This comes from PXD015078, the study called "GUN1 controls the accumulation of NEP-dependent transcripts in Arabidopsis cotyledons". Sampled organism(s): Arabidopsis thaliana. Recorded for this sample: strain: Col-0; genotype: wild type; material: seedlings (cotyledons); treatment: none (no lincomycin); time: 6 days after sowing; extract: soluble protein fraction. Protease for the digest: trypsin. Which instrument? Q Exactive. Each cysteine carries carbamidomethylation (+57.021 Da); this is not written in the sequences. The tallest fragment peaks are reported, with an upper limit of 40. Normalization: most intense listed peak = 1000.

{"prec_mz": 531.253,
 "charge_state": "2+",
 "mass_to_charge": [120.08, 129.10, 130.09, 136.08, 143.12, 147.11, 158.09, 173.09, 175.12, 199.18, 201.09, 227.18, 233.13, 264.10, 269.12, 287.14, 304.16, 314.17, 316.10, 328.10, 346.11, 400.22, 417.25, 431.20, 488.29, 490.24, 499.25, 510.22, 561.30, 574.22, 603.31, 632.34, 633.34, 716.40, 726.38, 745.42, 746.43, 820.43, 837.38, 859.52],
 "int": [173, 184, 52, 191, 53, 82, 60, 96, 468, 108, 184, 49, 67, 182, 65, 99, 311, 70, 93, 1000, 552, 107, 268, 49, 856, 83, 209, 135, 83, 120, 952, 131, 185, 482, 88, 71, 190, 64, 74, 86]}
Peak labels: y1-17 (158.09); y1 (175.12); y2-17 (287.14); y2 (304.16); internal AIE (314.17); b3-18 (328.10); b3 (346.11); y3-17 (400.22); y3 (417.25); y4 (488.29); precursor-64^2+ (499.25); b5-64 (510.22); b5 (574.22); y5 (603.31); y6 (716.40)
Best hit: (pyro)-QSM(ox)LDAIER
ID confidence: 0.99
Could also be: n/a
Share of listed intensity explained: 68%
Bond coverage: 6 of 8
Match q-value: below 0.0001
Precursor neutral mass: 1060.491 Da
Residues whose order the peaks leave open: Q1-M3